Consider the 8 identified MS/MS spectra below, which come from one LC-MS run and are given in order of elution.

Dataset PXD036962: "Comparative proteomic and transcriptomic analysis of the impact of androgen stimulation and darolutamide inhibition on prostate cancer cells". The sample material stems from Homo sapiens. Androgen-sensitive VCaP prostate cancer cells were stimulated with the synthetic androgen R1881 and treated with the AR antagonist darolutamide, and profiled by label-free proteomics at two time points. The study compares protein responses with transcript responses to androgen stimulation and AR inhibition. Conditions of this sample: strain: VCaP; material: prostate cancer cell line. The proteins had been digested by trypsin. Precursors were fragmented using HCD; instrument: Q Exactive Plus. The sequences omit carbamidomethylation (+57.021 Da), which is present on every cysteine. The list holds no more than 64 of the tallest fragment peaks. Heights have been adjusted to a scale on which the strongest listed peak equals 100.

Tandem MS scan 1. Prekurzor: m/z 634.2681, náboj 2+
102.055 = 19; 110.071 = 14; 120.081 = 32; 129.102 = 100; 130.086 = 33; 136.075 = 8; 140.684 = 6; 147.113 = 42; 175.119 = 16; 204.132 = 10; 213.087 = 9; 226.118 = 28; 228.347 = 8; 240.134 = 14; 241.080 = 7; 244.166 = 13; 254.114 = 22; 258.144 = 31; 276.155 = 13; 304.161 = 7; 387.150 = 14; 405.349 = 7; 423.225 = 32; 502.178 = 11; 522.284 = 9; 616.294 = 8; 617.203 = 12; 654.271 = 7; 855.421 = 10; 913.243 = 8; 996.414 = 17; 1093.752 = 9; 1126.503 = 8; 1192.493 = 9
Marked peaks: imm. E 102.06; imm. F 120.08; y1-H2O 129.10; y1-NH3 130.09; y1 147.11; b2-H2O 254.11; y2-H2O 258.14; y2 276.16; b3 387.15; y3 423.23; b4 502.18; b5 617.20; y8 996.41
Likeliest peptide: [Formyl]-DKDDDEVFEK
Confidence in the match: fairly high, 90%
Next best: nothing close
Mods: formylation on the N-terminus
Calculated monoisotopic mass: 1266.5252 Da
Mass error: -2.8 ppm
Intensity explained: 64%
Protein match: Eukaryotic translation initiation factor 4 gamma 1 (EIF4G1, Q04637)
Residues: 854-863
Organism: Homo sapiens

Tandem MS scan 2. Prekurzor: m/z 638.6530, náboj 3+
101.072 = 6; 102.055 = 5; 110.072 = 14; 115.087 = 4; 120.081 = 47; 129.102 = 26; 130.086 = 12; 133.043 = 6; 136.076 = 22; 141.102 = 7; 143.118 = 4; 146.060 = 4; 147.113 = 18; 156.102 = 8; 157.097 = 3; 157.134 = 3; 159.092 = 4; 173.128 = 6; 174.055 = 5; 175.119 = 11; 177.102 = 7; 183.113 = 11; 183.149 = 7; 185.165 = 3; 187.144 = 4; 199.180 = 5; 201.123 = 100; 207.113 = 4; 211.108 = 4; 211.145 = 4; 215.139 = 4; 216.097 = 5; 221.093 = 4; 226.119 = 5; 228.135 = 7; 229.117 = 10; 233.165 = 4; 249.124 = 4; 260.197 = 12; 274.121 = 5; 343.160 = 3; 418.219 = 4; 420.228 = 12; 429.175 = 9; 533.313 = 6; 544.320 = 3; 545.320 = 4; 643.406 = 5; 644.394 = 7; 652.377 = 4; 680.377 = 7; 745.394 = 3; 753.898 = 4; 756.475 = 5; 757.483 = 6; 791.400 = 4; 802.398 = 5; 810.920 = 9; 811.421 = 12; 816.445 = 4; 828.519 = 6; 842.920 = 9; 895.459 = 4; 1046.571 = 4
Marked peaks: imm. Q 101.07; imm. F 120.08; y1-H2O 129.10; y1-NH3 130.09; imm. C(cam) 133.04; y1 147.11; a2 201.12; b2-H2O 211.11; int. SQ 216.10; int. PQ 226.12; int. IN 228.14; b2 229.12; y2 260.20; int. LC 274.12; b3 343.16; int. NFR 418.22; y3 420.23; y4 533.31; y5 680.38; y6-NH3 791.40; y13-CH4SO^2+ 810.92; y13-CH4SO^2+ isotope 811.42; y13^2+ 842.92; y7 895.46
Likeliest peptide: DINFRPQM[Oxidation]SQFLCLK selected as M+1
Confidence in the match: high, 99%
Next best: nothing close
Mods: oxidation on M8
Calculated monoisotopic mass: 1911.9335 Da
Intensity explained: 59%
Protein match: Guanine nucleotide exchange factor VAV2 (VAV2, P52735)
Residues: 59-73
Organism: Homo sapiens

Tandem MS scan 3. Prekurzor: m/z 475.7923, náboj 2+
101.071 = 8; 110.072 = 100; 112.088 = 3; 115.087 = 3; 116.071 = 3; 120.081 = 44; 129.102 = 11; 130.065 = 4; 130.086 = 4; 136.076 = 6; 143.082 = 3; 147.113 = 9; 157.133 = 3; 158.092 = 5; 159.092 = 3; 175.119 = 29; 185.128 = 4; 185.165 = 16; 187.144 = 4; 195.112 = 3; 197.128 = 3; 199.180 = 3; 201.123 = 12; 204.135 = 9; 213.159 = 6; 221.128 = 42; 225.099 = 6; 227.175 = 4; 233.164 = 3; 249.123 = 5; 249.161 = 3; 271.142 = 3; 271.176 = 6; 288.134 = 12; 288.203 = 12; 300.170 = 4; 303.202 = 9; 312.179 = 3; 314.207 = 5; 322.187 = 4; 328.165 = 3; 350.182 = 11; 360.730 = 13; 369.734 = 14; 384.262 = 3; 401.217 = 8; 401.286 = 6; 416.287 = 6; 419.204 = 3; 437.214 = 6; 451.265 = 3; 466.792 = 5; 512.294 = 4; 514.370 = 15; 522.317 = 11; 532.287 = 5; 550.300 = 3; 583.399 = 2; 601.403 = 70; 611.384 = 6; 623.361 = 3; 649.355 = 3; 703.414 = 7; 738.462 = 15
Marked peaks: imm. H 110.07; imm. R-NH3 112.09; y1-NH3 158.09; y1 175.12; a2 185.13; b2-H2O 195.11; int. LL-CO 199.18; int. SL 201.12; int. HS 225.10; int. LL 227.18; y2-NH3 271.18; y2 288.20; int. SLL 314.21; a3 322.19; b3 350.18; y6-H2O^2+ 360.73; y6^2+ 369.73; y3-NH3 384.26; y3 401.29; b4-H2O 419.20; b4 437.21; int. LHSL 451.27; precursor-H2O^2+ 466.79; y4 514.37; b5-H2O 532.29; b5 550.30; y5 601.40; y6 738.46
Likeliest peptide: [Formyl]-ALHSLLLR
Confidence in the match: fairly high, 85%
Next best: other, very low, 15%
Mods: formylation on the N-terminus
Calculated monoisotopic mass: 949.5709 Da
Mass error: -0.9 ppm
Intensity explained: 57%
Protein match: Platelet-activating factor acetylhydrolase IB subunit alpha1 (PAFAH1B3, Q15102)
Residues: 207-214
Organism: Homo sapiens

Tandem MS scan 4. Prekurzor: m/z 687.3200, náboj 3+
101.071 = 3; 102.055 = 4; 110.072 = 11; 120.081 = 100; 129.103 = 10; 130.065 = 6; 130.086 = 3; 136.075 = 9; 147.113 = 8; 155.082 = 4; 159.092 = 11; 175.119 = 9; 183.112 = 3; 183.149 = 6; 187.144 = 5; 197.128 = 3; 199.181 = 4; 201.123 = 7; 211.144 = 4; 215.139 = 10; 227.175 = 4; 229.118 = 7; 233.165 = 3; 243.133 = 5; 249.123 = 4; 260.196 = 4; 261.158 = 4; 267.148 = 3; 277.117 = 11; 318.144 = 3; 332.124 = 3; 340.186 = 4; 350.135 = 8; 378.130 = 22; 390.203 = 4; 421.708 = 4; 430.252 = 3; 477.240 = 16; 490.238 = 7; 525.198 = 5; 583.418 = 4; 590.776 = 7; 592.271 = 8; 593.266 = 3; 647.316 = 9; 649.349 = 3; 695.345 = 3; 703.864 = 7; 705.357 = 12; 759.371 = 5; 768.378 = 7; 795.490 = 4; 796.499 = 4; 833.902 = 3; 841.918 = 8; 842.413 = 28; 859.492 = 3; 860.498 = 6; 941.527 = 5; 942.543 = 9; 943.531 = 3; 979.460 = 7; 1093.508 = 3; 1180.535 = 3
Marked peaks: imm. Q 101.07; imm. E 102.06; imm. H 110.07; imm. F 120.08; y1 175.12; int. LS-H2O 183.11; int. LL-CO 199.18; int. LS 201.12; int. EL-CO 215.14; int. LL 227.18; int. LD 229.12; int. EL 243.13; int. FE-CO 249.12; int. FE 277.12; a3 350.14; b3 378.13; y3 390.20; y7^2+ 421.71; y4 477.24; y8^2+ 490.24; b4 525.20; y10^2+ 590.78; y5 592.27; y11^2+ 647.32; y12-NH3^2+ 695.35; y12^2+ 703.86; y6 705.36; y13-H2O^2+ 759.37; y13^2+ 768.38; y14^2+ 841.92; y7 842.41; y8 979.46; y9 1093.51; y10 1180.54
Likeliest peptide: [Formyl]-SDFFELLSNHHLDSQSR
Confidence in the match: fairly high, 85%
Next best: other, very low, 15%
Mods: formylation on the N-terminus
Calculated monoisotopic mass: 2058.9395 Da
Mass error: -0.7 ppm
Intensity explained: 71%
Protein match: Transcription elongation regulator 1 (TCERG1, O14776)
Residues: 797-813
Organism: Homo sapiens

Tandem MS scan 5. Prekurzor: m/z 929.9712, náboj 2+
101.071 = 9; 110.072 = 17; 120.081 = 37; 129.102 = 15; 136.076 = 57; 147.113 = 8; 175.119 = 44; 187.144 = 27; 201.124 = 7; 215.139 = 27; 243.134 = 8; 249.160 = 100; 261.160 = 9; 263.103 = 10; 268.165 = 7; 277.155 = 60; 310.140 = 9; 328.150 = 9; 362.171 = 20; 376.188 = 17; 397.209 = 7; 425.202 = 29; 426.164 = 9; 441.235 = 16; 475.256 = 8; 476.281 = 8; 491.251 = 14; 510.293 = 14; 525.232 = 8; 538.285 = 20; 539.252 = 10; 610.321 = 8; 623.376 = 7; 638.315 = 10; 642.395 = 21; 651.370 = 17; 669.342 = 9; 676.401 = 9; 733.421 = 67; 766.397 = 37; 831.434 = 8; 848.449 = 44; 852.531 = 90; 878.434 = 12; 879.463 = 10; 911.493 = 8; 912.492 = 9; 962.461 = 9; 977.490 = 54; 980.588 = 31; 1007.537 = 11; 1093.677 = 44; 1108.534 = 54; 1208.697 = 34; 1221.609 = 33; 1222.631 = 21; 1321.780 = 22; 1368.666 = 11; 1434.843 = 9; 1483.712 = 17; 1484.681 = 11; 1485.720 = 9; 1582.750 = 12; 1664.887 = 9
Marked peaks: imm. F 120.08; imm. Y 136.08; y1 175.12; int. IT-CO 187.14; int. SI 201.12; int. IT 215.14; a2 249.16; int. FL 261.16; int. DF 263.10; b2 277.16; int. VDF 362.17; int. DFL 376.19; int. IVDF 475.26; y4 476.28; b4 491.25; a5 610.32; b5 638.32; y6 676.40; y7 733.42; y8-NH3 831.43; y8 848.45; y9 977.49; y10 1108.53; y11 1221.61; y12 1368.67; y13 1483.71; b13 1484.68
Likeliest peptide: YIVDFLMEN[Deamidated]GSITSIR
Confidence in the match: high, 99%
Next best: nothing close
Mods: deamidation on N9
Calculated monoisotopic mass: 1857.9183 Da
Mass error: +5.2 ppm
Intensity explained: 55%
Protein match: Translation initiation factor eIF2B subunit gamma (EIF2B3, Q9NR50)
Residues: 210-225
Organism: Homo sapiens

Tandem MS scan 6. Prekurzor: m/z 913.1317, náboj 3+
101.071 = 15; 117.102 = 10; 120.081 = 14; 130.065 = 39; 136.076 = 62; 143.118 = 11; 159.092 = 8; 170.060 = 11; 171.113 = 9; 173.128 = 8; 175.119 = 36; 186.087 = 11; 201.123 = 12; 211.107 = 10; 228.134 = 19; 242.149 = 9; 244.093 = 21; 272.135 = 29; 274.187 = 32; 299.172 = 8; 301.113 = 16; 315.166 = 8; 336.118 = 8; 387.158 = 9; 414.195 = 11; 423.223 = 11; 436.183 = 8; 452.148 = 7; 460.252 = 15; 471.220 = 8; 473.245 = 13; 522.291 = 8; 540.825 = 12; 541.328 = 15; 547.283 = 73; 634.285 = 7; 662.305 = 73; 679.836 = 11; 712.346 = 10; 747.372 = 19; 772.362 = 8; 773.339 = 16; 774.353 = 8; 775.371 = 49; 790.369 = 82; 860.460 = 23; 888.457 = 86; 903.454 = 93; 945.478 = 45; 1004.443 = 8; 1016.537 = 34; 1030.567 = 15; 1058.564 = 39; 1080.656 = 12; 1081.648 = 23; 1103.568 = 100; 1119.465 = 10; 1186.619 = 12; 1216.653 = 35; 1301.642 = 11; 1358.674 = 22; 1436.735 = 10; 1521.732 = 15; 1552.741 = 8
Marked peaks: imm. Q 101.07; imm. F 120.08; imm. Y 136.08; int. IG-CO 143.12; int. IG 171.11; int. LS-CO 173.13; y1 175.12; int. LS 201.12; int. QL 242.15; int. QD 244.09; b2 272.14; y2 274.19; int. GIQ 299.17; int. QDG 301.11; int. DGY 336.12; b3 387.16; int. GIQD 414.20; y4 460.25; b8^2+ 473.25; y5 547.28; y6 662.31; b12^2+ 679.84; y7-H2O 772.36; y7-NH3 773.34; b6 775.37; y7 790.37; a7 860.46; b7 888.46; y8 903.45; b8 945.48; y9 1016.54; a9 1030.57; b9 1058.56; y10 1103.57; b10 1186.62; y11 1216.65; b11 1301.64; b12 1358.67; y13 1436.74; b13 1521.73
Likeliest peptide: RN[Deamidated]DFQLIGIQDGYLSLLQDSGEVR
Confidence in the match: fairly high, 90%
Next best: nothing close
Mods: deamidation on N2
Calculated monoisotopic mass: 2736.3719 Da
Mass error: +0.5 ppm
Intensity explained: 80%
Protein match: Eukaryotic translation initiation factor 5A-1 (EIF5A, P63241)
Residues: 86-109
Organism: Homo sapiens

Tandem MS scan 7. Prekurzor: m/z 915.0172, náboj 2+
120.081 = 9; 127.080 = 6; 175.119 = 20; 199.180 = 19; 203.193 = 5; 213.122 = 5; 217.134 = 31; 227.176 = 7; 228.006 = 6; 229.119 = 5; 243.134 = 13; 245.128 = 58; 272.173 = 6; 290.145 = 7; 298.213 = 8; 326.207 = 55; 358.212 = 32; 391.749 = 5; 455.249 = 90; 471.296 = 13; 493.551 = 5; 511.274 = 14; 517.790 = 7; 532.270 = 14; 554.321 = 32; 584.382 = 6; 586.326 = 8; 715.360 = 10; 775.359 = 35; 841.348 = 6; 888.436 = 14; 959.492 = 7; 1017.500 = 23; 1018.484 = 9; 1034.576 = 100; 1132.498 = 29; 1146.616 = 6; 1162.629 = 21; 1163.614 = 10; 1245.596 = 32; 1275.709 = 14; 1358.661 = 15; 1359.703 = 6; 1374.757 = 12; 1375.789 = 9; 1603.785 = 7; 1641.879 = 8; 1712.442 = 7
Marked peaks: y1 175.12; int. LI-CO 199.18; b2 213.12; int. LI 227.18; int. EV 229.12; int. IE 243.13; a3 298.21; b3 326.21; b4 455.25; y4 511.27; y9^2+ 517.79; b5 554.32; y9 1034.58; y10 1162.63; y11 1275.71
Likeliest peptide: [Formyl]-ALIEVLQPLIAEHQAR
Confidence in the match: fairly high, 90%
Next best: nothing close
Mods: formylation on the N-terminus
Calculated monoisotopic mass: 1828.0207 Da
Mass error: -0.5 ppm
Intensity explained: 47%
Protein match: Tryptophan--tRNA ligase, cytoplasmic (WARS1, P23381)
Residues: 433-448
Organism: Homo sapiens

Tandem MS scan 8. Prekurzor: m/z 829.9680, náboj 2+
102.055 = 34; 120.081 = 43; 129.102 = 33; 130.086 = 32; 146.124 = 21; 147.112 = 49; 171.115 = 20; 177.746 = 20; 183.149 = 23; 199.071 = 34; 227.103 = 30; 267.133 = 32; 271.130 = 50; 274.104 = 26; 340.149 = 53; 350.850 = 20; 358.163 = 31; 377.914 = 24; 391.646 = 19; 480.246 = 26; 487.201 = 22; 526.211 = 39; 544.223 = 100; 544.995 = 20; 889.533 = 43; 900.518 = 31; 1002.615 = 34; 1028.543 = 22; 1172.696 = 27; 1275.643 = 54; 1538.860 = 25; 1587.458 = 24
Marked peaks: imm. E 102.06; y1-H2O 129.10; y1-NH3 130.09; y1 147.11; b2 271.13; int. SEG 274.10; b3-H2O 340.15; b3 358.16; b4 487.20; b5-H2O 526.21; b5 544.22; y8 889.53; y9 1002.62
Likeliest peptide: [Formyl]-IESEGLLSLTTQLVK
Confidence in the match: fairly high, 90%
Next best: nothing close
Mods: formylation on the N-terminus
Calculated monoisotopic mass: 1657.9138 Da
Mass error: +4.6 ppm
Intensity explained: 52%
Protein match: Small ribosomal subunit protein mS27 (MRPS27, Q92552)
Residues: 347-361
Organism: Homo sapiens